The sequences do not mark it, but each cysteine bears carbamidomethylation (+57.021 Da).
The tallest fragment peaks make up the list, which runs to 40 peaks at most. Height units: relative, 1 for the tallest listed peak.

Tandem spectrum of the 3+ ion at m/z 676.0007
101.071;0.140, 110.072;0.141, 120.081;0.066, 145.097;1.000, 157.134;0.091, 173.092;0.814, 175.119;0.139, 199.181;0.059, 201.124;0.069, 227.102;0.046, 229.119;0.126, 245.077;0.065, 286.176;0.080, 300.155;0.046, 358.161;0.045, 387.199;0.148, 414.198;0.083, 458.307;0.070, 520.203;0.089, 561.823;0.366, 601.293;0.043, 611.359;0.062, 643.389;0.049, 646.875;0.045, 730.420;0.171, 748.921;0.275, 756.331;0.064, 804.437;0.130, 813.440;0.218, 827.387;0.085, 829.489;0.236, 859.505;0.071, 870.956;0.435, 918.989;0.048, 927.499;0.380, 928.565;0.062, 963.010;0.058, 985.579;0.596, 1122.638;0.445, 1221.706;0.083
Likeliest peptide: LLGGQLWESAGSPEVDPDR
Certainty: 60%
Next best: -
Labelled peaks: 387.199 = y3; 101.071 = Q immonium; 175.119 = y1; 827.387 = y7; 414.198 = y7++; 199.181 = a2; 601.293 = y5
Likely also present: TALDEFGAVHGVVSNAGILR/3 at m/z 676.03, with 173.092 = b2; 286.176 = b3; 458.307 = y4; 643.389 = y6; 730.420 = y7; 829.489 = y8; 985.579 = y10; 1122.638 = y11; 1221.706 = y12

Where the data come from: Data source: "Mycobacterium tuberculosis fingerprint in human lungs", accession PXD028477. Species listed for the study: Homo sapiens and Mycobacterium tuberculosis H37Rv. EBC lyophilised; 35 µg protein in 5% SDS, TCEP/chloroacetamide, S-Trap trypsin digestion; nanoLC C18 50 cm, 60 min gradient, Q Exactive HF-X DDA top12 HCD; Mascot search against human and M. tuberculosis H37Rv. Digestion enzyme: trypsin. The instrument was Q Exactive HF-X.